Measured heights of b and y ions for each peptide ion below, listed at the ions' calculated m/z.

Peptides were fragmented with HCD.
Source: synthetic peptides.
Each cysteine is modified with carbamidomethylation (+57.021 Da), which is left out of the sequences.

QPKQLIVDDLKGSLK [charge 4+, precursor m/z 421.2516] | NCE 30
	pic 147.11 intensité 35 y1
	pic 226.12 intensité 2 b2
	pic 260.20 intensité 8 y2
	pic 266.68 intensité 9 y5++
	pic 298.18 intensité 1 b5++
	pic 323.22 intensité 69 y6++
	pic 325.52 intensité 1 y9+++
	pic 347.23 intensité 4 y3
	pic 354.21 intensité 12 b3
	pic 363.22 intensité 2 y10+++
	pic 380.73 intensité 22 y7++
	pic 404.25 intensité 66 y4
	pic 404.26 intensité 66 b7++
	pic 438.25 intensité 54 y8++
	pic 461.77 intensité 1 b8++
	pic 482.27 intensité 3 b4
	pic 486.30 intensité 2 y13+++
	pic 487.78 intensité 100 y9++
	pic 512.63 intensité 1 b14+++
	pic 518.65 intensité 3 y14+++
	pic 532.35 intensité 35 y5
	pic 544.32 intensité 19 y10++
	pic 595.36 intensité 4 b5
	pic 600.86 intensité 2 y11++
	pic 645.43 intensité 12 y6
	pic 760.46 intensité 17 y7
	pic 875.48 intensité 37 y8
	pic 974.55 intensité 9 y9
	pic 1087.64 intensité 1 y10

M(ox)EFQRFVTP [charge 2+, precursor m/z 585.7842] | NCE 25
	pic 116.07 intensité 81 y1
	pic 217.12 intensité 75 y2
	pic 277.09 intensité 12 b2
	pic 424.15 intensité 7 b3
	pic 428.19 intensité 32 b6++
	pic 477.73 intensité 40 b7++
	pic 528.25 intensité 66 b8++
	pic 747.41 intensité 7 y6
	pic 855.38 intensité 15 b6
	pic 894.48 intensité 16 y7
	pic 954.45 intensité 89 b7
	pic 1055.50 intensité 100 b8

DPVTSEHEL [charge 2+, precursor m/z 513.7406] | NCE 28
	pic 132.10 intensité 3 y1
	pic 213.09 intensité 40 b2
	pic 312.16 intensité 26 b3
	pic 383.67 intensité 3 b7++
	pic 398.20 intensité 16 y3
	pic 413.20 intensité 11 b4
	pic 448.19 intensité 8 b8++
	pic 456.23 intensité 30 y8++
	pic 527.25 intensité 6 y4
	pic 614.28 intensité 28 y5
	pic 629.28 intensité 2 b6
	pic 715.33 intensité 100 y6
	pic 766.34 intensité 2 b7
	pic 814.39 intensité 39 y7

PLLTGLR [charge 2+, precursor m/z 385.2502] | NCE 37
	pic 175.12 intensité 83 y1
	pic 211.14 intensité 40 b2
	pic 288.20 intensité 8 y2
	pic 345.22 intensité 15 y3
	pic 446.27 intensité 49 y4
	pic 559.36 intensité 100 y5
	pic 672.44 intensité 65 y6

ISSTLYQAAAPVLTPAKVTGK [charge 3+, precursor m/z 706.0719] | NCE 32
	pic 147.11 intensité 5 y1
	pic 201.12 intensité 23 b2
	pic 204.13 intensité 5 y2
	pic 305.18 intensité 10 y3
	pic 350.72 intensité 11 y7++
	pic 389.20 intensité 16 b4
	pic 401.25 intensité 5 y8++
	pic 404.25 intensité 7 y4
	pic 457.79 intensité 1 y9++
	pic 502.29 intensité 6 b5
	pic 507.32 intensité 1 y10++
	pic 532.35 intensité 6 y5
	pic 555.85 intensité 41 y11++
	pic 591.37 intensité 11 y12++
	pic 603.38 intensité 4 y6
	pic 626.88 intensité 6 y13++
	pic 662.40 intensité 14 y14++
	pic 665.35 intensité 3 b6
	pic 700.44 intensité 64 y7
	pic 726.43 intensité 8 y15++
	pic 793.41 intensité 3 b7
	pic 801.48 intensité 33 y8
	pic 807.96 intensité 13 y16++
	pic 914.57 intensité 27 y9
	pic 915.03 intensité 2 y18++
	pic 935.48 intensité 3 b9
	pic 958.55 intensité 4 y19++
	pic 1002.06 intensité 5 y20++
	pic 1006.52 intensité 5 b10
	pic 1013.64 intensité 7 y10
	pic 1110.69 intensité 100 y11
	pic 1181.73 intensité 24 y12
	pic 1202.64 intensité 2 b12
	pic 1252.76 intensité 14 y13
	pic 1323.80 intensité 12 y14
	pic 1451.86 intensité 2 y15

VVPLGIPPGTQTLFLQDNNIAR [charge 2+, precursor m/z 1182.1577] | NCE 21
	pic 175.12 intensité 1 y1
	pic 199.14 intensité 1 b2
	pic 246.16 intensité 1 y2
	pic 296.20 intensité 1 b3
	pic 359.24 intensité 1 y3
	pic 409.28 intensité 1 b4
	pic 466.30 intensité 4 b5
	pic 473.28 intensité 1 y4
	pic 579.39 intensité 48 b6
	pic 587.33 intensité 1 y5
	pic 676.44 intensité 2 b7
	pic 702.35 intensité 1 y6
	pic 773.49 intensité 1 b8
	pic 830.41 intensité 1 y7
	pic 892.97 intensité 100 y16++
	pic 931.56 intensité 1 b10
	pic 943.50 intensité 2 y8
	pic 949.51 intensité 2 y17++
	pic 978.02 intensité 2 y18++
	pic 1059.62 intensité 1 b11
	pic 1083.09 intensité 54 y20++
	pic 1090.56 intensité 2 y9
	pic 1132.62 intensité 1 y21++
	pic 1203.65 intensité 1 y10
	pic 1273.75 intensité 1 b13
	pic 1304.70 intensité 1 y11
	pic 1420.82 intensité 1 b14
	pic 1432.75 intensité 1 y12
	pic 1590.82 intensité 1 y14
	pic 1661.96 intensité 1 b16
	pic 1687.88 intensité 2 y15
	pic 1784.93 intensité 32 y16
	pic 1955.03 intensité 1 y18

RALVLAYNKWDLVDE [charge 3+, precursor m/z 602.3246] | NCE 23
	pic 148.06 intensité 28 y1
	pic 228.15 intensité 1 b2
	pic 263.09 intensité 100 y2
	pic 277.19 intensité 1 b5++
	pic 312.71 intensité 4 b6++
	pic 341.23 intensité 3 b3
	pic 362.16 intensité 6 y3
	pic 394.24 intensité 1 b7++
	pic 440.30 intensité 14 b4
	pic 451.27 intensité 1 b8++
	pic 475.24 intensité 2 y4
	pic 509.75 intensité 1 y8++
	pic 515.31 intensité 1 b9++
	pic 553.38 intensité 19 b5
	pic 590.27 intensité 1 y5
	pic 591.28 intensité 2 y9++
	pic 608.35 intensité 5 b10++
	pic 624.42 intensité 29 b6
	pic 626.80 intensité 1 y10++
	pic 665.87 intensité 20 b11++
	pic 722.41 intensité 28 b12++
	pic 771.94 intensité 50 b13++
	pic 776.35 intensité 2 y6
	pic 787.48 intensité 11 b7
	pic 829.46 intensité 35 b14++
	pic 901.53 intensité 6 b8
	pic 904.44 intensité 2 y7
	pic 1018.48 intensité 3 y8
	pic 1029.62 intensité 1 b9
	pic 1181.55 intensité 2 y9
	pic 1252.58 intensité 1 y10

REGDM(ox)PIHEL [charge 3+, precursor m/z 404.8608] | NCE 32
	pic 132.10 intensité 19 y1
	pic 286.15 intensité 5 b2
	pic 304.67 intensité 4 y5++
	pic 343.17 intensité 9 b3
	pic 398.20 intensité 21 y3
	pic 408.19 intensité 9 b7++
	pic 458.20 intensité 100 b4
	pic 511.29 intensité 4 y4
	pic 541.24 intensité 3 b9++
	pic 605.23 intensité 6 b5
	pic 608.34 intensité 13 y5

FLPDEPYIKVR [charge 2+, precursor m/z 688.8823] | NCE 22
	pic 175.12 intensité 1 y1
	pic 261.16 intensité 7 b2
	pic 274.19 intensité 1 y2
	pic 402.28 intensité 1 y3
	pic 452.77 intensité 2 y7++
	pic 473.24 intensité 1 b4
	pic 510.28 intensité 1 y8++
	pic 558.81 intensité 100 y9++
	pic 602.28 intensité 1 b5
	pic 615.35 intensité 2 y10++
	pic 678.43 intensité 1 y5
	pic 775.48 intensité 5 y6
	pic 904.53 intensité 2 y7
	pic 975.48 intensité 1 b8
	pic 1019.55 intensité 1 y8
	pic 1116.60 intensité 14 y9
	pic 1202.65 intensité 1 b10